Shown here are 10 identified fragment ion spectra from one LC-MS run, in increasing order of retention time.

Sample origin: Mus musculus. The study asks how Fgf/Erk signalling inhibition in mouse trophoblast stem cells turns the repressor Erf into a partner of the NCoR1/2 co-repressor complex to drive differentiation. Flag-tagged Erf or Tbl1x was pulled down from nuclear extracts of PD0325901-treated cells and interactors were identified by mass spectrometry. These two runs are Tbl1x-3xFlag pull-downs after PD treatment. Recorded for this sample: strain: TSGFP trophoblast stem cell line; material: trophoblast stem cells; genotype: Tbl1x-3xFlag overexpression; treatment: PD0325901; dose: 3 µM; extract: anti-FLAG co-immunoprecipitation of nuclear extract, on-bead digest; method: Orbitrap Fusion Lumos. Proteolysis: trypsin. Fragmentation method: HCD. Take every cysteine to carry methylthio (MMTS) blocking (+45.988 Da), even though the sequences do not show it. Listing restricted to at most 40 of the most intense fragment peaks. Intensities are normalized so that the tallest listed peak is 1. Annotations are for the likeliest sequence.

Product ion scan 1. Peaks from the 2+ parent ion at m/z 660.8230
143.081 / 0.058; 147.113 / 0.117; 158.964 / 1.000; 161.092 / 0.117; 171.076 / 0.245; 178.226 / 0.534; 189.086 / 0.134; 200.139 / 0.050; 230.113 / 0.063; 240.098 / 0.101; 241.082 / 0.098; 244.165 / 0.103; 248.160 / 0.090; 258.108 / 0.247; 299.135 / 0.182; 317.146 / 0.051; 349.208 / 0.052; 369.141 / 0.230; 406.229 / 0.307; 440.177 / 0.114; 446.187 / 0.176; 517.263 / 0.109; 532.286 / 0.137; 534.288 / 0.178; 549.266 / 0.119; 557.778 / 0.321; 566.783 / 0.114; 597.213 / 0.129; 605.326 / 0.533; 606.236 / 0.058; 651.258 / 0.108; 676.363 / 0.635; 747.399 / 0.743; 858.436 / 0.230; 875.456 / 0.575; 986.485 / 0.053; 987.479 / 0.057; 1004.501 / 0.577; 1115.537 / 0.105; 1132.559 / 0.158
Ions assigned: y1 +K at 147.113 | y2 +T at 248.160 | y3 +T at 349.208 | y4 +G at 406.229 | y5 +Q at 534.288 | y6 +A at 605.326 | y7 +A at 676.363 | y8 +A at 747.399 | y9 +Q at 875.456 | y10 +E at 1004.501 | y11 +Q at 1132.559 | y11²⁺ at 566.783 | b2 +ST at 189.086 | b3 +Q at 317.146 | b4 +E at 446.187 | y5-NH3 at 517.263 | y9-NH3 at 858.436 | y10-H2O at 986.485 | y10-NH3 at 987.479 | y11-NH3 at 1115.537 | y11-H2O²⁺ at 557.778 | b2-H2O at 171.076 | b3-H2O at 299.135 | a2 at 161.092 | int(AA) at 143.081 | int(TQ) at 230.113 | int(QE-H2O) at 240.098 | int(QE) at 258.108
Proposed peptides:
1) STQEQAAAQGTTK: high, 99%
Cleavages seen: 11 of 12
Termini: one end was not made by the enzyme

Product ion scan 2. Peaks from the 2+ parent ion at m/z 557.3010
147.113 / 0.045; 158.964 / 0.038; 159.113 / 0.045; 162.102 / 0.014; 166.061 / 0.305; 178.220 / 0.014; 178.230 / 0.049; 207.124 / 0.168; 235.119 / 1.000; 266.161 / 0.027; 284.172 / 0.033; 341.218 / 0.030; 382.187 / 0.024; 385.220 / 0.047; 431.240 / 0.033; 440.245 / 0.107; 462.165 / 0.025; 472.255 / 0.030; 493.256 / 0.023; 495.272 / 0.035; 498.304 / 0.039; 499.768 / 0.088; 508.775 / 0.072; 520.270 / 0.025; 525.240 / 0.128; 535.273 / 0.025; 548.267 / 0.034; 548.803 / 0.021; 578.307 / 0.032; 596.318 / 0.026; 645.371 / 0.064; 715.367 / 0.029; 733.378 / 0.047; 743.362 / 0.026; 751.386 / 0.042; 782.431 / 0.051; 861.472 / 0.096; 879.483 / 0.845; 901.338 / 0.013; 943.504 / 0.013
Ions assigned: y1 +K at 147.113 | y2 +H at 284.172 | y3 +T at 385.220 | y4 +L at 498.304 | y5 +F at 645.371 | y6 +H at 782.431 | y7 +P at 879.483 | y7²⁺ at 440.245 | y8²⁺ +H at 508.775 | b2 +PH at 235.119 | y2-H2O at 266.161 | y7-H2O at 861.472 | y7-H2O²⁺ at 431.240 | y8-H2O²⁺ at 499.768 | a2 at 207.124 | int(PHF) at 382.187 | int(PHFL) at 495.272 | int(PHFLT) at 596.318 | int(PHFLTH) at 733.378
Proposed peptides:
1) PHPHFLTHK: high, 99%
Cleavages seen: 8 of 8

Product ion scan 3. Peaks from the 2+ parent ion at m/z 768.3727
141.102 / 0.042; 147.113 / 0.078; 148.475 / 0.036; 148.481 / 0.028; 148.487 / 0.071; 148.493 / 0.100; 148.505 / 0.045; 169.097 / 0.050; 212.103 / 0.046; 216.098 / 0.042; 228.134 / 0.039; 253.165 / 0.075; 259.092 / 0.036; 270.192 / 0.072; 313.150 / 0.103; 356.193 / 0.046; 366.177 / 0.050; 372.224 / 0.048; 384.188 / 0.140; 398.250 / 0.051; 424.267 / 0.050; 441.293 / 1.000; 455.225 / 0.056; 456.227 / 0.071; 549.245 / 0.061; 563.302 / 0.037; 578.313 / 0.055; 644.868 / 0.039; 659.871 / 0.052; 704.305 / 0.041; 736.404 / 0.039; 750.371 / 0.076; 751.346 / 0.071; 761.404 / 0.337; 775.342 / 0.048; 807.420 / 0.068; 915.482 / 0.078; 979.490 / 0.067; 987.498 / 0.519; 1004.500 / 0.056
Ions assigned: y1 +K at 147.113 | y5 at 563.302 | y7 +PT at 761.404 | y9 +PE at 987.498 | b2 +LR at 270.192 | b3 +Q at 398.250 | b2-NH3 at 253.165
Proposed peptides:
1) LRQCPEPTSTVEK as its M+2 isotope: fairly high, 90%
Cleavages seen: 6 of 12

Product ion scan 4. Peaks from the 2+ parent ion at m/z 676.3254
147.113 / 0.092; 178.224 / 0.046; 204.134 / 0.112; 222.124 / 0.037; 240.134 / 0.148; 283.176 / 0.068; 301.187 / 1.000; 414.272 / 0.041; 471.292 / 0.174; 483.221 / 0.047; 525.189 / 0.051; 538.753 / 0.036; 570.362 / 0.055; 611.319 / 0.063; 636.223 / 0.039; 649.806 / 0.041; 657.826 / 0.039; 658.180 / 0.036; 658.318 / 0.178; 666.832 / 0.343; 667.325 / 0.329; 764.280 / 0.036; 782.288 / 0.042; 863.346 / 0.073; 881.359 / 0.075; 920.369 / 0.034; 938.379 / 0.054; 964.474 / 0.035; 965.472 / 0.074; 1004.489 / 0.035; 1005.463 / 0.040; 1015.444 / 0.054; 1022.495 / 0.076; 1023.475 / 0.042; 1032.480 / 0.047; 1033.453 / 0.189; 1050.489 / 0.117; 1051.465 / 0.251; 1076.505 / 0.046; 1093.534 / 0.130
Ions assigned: y1 +K at 147.113 | y2 +G at 204.134 | y3 +P at 301.187 | y4 +L at 414.272 | y5 +G at 471.292 | y6 +V at 570.362 | b4 at 525.189 | b6 +EQ at 782.288 | b7 +V at 881.359 | b8 +G at 938.379 | b9 +L at 1051.465 | y3-H2O at 283.176 | y10-H2O at 1076.505 | y10-H2O²⁺ at 538.753 | b2-H2O at 240.134 | b5-H2O at 636.223 | b6-H2O at 764.280 | b7-H2O at 863.346 | b8-H2O at 920.369 | b9-H2O at 1033.453 | a9 at 1023.475 | precursor-H2O²⁺ at 667.325
Proposed peptides:
1) EKQDEQVGLPGK and an aluminium ion in place of three protons (+23.958 Da), position not fixed by the fragments: fairly high, 90%

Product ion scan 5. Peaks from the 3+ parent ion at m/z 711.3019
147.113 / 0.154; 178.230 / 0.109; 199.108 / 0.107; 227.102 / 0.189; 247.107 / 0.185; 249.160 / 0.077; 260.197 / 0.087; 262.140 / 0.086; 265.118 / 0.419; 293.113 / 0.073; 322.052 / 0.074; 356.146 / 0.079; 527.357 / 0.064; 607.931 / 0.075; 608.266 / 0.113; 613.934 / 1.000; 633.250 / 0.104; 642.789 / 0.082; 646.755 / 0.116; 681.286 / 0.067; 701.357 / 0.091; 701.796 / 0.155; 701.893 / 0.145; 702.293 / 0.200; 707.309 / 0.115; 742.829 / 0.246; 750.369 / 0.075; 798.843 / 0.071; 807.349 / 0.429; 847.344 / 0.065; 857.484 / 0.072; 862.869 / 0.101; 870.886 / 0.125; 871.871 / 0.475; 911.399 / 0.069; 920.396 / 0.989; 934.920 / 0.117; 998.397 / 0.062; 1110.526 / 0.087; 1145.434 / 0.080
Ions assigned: y1 +K at 147.113 | y2 +D at 262.140 | y11²⁺ at 642.789 | y12²⁺ +E at 707.309 | y13²⁺ +A at 742.829 | y14²⁺ +E at 807.349 | y15²⁺ +E at 871.871 | y16²⁺ +P at 920.396 | y16³⁺ at 613.934 | b2 +EY at 293.113 | y14-NH3²⁺ at 798.843 | y15-H2O²⁺ at 862.869 | y16-H2O²⁺ at 911.399 | a2 at 265.118 | int(PE-CO) at 199.108 | int(PE) at 227.102 | int(PEE) at 356.146
Proposed peptides:
1) EYPEEAEEREESTSGFDK: fairly high, 90%
Cleavages seen: 8 of 17
Termini: one end was not made by the enzyme

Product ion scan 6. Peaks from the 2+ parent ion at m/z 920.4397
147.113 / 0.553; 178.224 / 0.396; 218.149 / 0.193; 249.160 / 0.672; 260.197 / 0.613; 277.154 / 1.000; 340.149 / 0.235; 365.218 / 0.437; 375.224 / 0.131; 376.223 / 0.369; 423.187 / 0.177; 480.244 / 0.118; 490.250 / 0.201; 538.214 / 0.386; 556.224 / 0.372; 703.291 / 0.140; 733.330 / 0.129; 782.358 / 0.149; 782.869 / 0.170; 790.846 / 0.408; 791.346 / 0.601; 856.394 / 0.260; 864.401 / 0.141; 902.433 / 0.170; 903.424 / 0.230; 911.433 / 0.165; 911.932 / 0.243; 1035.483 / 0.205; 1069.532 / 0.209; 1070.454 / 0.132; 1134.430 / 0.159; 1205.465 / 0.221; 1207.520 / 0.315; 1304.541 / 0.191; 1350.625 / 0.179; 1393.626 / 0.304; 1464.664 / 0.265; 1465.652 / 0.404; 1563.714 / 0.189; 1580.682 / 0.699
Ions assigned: y1 +K at 147.113 | y2 +I at 260.197 | y3 +D at 375.224 | y4 +D at 490.250 | y9 at 1070.454 | y10 +H at 1207.520 | y12 +SV at 1393.626 | y13 +A at 1464.664 | y14 +V at 1563.714 | y14²⁺ at 782.358 | b2 +IY at 277.154 | b3 +V at 376.223 | b12 at 1350.625 | b13 +D at 1465.652 | b13²⁺ at 733.330 | b14 +D at 1580.682 | b14²⁺ at 790.846 | a2 at 249.160 | precursor-H2O²⁺ at 911.433 | precursor-NH3²⁺ at 911.932 | b14²⁺+i at 791.346
Proposed peptides:
1) IYVASVHQDLSDDDIK and a sodium ion in place of a proton (+21.982 Da), position not fixed by the fragments: fairly high, 90%

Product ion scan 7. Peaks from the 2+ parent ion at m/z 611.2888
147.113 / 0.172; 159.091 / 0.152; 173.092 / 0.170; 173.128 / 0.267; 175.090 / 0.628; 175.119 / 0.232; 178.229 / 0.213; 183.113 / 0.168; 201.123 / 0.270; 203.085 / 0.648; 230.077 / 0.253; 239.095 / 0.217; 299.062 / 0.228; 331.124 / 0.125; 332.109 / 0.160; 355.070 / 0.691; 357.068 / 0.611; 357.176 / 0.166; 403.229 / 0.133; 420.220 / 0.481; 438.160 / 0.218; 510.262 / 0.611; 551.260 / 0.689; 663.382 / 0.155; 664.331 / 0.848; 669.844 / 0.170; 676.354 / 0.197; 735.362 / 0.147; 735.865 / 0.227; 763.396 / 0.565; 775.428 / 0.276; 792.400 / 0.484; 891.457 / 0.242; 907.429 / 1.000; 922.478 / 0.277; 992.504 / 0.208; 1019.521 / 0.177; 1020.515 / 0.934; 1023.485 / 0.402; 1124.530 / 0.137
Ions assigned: y1 +R at 175.119 | y3 +NC at 438.160 | y5 +LI at 664.331 | y6 +V at 763.396 | y7 +Q at 891.457 | y8 +T at 992.504 | b2 +NN[Deamidated] at 230.077 | b3 +T at 331.124
Proposed peptides:
1) NN[Deamidated]TQVLINCR: fairly high, 85%
2) N[Deamidated]NTQVLINCR: very low, 15%
Same sequence; the site is what is uncertain.
Cleavages seen: 6 of 9

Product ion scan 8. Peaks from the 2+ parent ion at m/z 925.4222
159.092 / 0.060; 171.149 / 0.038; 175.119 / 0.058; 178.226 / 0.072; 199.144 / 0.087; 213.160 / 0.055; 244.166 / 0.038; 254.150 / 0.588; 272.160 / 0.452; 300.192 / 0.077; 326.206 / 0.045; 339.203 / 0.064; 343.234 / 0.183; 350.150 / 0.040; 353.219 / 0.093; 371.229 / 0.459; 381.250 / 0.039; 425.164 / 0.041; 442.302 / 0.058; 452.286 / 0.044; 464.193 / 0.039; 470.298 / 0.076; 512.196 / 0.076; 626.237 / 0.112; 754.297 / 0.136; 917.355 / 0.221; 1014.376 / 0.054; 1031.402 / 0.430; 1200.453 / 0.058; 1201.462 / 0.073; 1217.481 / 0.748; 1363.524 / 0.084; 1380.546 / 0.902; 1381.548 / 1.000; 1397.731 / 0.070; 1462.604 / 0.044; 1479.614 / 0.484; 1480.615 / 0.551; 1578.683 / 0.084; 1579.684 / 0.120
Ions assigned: y1 +R at 175.119 | y3 +TC at 425.164 | y4 +S at 512.196 | y5 +N at 626.237 | y6 +Q at 754.297 | y7 +Y at 917.355 | y8 +N at 1031.402 | y9 +W at 1217.481 | y10 +Y at 1380.546 | y11 +V at 1479.614 | y12 +V at 1578.683 | b3 +ASI at 272.160 | b4 +V at 371.229 | b5 +V at 470.298 | y8-NH3 at 1014.376 | y9-NH3 at 1200.453 | y10-NH3 at 1363.524 | b3-H2O at 254.150 | b4-H2O at 353.219 | b5-H2O at 452.286 | a3 at 244.166 | a4 at 343.234 | a5 at 442.302 | int(VV-CO) at 171.149 | int(VV) at 199.144 | int(IV) at 213.160 | int(SIV) at 300.192 | int(YW) at 350.150 | int(YWN) at 464.193 | Imm-W at 159.092 | y9-NH3+i at 1201.462 | y10+i at 1381.548 | y11+i at 1480.615 | y12+i at 1579.684
Proposed peptides:
1) ASIVVYWNYQNSTCR: high, 99%
Cleavages seen: 11 of 14
Termini: one end was not made by the enzyme

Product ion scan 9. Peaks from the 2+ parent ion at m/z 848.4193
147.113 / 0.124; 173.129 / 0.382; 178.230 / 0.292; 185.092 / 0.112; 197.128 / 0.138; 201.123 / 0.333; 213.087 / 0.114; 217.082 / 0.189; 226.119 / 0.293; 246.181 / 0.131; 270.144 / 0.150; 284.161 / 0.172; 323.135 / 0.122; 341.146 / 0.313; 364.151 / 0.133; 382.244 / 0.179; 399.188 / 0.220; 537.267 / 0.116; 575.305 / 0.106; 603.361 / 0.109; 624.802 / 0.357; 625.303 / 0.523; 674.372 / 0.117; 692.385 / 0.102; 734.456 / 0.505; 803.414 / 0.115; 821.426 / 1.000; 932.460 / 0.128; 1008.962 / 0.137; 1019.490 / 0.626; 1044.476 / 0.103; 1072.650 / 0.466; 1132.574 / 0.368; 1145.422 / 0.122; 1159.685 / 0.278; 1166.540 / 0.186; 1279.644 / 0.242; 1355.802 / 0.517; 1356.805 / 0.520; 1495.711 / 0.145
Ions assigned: y1 +K at 147.113 | y2 +V at 246.181 | y5 +EAE at 575.305 | y6 +V at 674.372 | y7 +E at 803.414 | y8 +E at 932.460 | y9 +S at 1019.490 | y10 +L at 1132.574 | y11 +F at 1279.644 | y13 +SE at 1495.711 | b2 +SL at 201.123 | b3-H2O at 270.144 | b4-H2O at 399.188 | a2 at 173.129 | int(SEF) at 364.151
Proposed peptides:
1) SLSEFLSEEVEAEVK: high, 99%
Cleavages seen: 10 of 14
Termini: one end was not made by the enzyme

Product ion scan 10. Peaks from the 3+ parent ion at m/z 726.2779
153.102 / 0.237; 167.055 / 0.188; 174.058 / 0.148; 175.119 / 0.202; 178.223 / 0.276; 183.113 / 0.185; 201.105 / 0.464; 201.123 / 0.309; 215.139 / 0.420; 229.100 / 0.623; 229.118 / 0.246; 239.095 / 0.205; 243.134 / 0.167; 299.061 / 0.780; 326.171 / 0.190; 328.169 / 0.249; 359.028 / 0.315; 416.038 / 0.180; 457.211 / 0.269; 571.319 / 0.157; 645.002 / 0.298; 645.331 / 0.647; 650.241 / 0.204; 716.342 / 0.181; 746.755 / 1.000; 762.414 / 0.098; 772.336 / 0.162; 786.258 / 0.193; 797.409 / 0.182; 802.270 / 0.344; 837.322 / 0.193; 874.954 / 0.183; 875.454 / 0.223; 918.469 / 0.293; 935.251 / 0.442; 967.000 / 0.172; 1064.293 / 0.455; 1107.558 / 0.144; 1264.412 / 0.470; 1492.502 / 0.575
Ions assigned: y6 at 786.258 | y7 +C at 935.251 | y8 +E at 1064.293 | y10 +SI at 1264.412 | y12 +PM at 1492.502 | y12²⁺ at 746.755 | y16³⁺ at 650.241 | b2 +LD at 229.118 | b3 +P at 326.171 | b4 +M at 457.211 | y13-H2O²⁺ at 802.270 | a2 at 201.123 | int(PMV) at 328.169
Proposed peptides:
1) LDPMVEPMSIECGHCFCK: fairly high, 90%
Cleavages seen: 8 of 17
Termini: one end was not made by the enzyme